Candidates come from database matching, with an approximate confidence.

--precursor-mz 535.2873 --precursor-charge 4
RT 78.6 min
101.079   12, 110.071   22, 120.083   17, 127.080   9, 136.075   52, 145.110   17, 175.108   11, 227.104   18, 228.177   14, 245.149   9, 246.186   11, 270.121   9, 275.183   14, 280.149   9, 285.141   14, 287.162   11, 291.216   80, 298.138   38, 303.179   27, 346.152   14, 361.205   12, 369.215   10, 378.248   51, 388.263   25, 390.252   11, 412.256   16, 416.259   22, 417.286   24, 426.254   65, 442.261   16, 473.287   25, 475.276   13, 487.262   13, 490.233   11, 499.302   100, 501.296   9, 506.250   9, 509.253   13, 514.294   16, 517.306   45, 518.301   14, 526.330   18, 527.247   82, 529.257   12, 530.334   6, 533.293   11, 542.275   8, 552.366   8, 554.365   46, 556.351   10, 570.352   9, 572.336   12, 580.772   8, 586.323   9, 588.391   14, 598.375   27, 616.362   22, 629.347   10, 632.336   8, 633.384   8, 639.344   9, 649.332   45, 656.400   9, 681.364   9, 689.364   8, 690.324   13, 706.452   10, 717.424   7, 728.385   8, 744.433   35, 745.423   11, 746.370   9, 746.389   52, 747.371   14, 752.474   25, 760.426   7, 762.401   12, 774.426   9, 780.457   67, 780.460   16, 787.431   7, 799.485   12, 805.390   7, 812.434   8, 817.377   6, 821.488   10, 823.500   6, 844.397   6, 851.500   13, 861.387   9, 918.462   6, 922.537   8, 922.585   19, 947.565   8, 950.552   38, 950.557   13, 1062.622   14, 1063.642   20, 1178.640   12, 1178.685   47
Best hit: (+144.10)-K(+144.10)HPEAVLDVNGYC(+45.99)SK(+144.10)
Match confidence: almost certain
Mods: an iTRAQ 4-plex tag on the N-terminus, an iTRAQ 4-plex tag on K1, methylthio (MMTS) blocking on C13 and an iTRAQ 4-plex tag on K15; Theoretical neutral mass: 2137.1026 Da; Error: +8.2 ppm; Explained intensity: 28%; Bonds covered: 10 of 14; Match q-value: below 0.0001; Taxon: Acidithiobacillus ferrooxidans
Explained peaks: 291.216 is y1 | 378.248 is y2 | 527.247 is y3 | 861.387 is y6 | 554.365 is b2 | 780.460 is b4 | 851.500 is b5 | 426.254 is b5^2+ | 950.557 is b6 | 1063.642 is b7 | 1178.685 is b8 | 823.500 is a5 | 110.071 is imm(H) | 136.075 is imm(Y) | 145.110 is tag ion

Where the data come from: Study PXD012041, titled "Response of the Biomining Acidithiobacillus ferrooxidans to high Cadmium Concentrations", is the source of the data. The sample was obtained from Acidithiobacillus ferrooxidans ATCC 53993. The sample: strain: ATCC 53993; material: cells; itraq mix: control (114), adapted to 100 mM CdSO4 (115), 60 min shock in 75 mM CdSO4 (116). Protease used: trypsin. Acquired on TripleTOF 5600.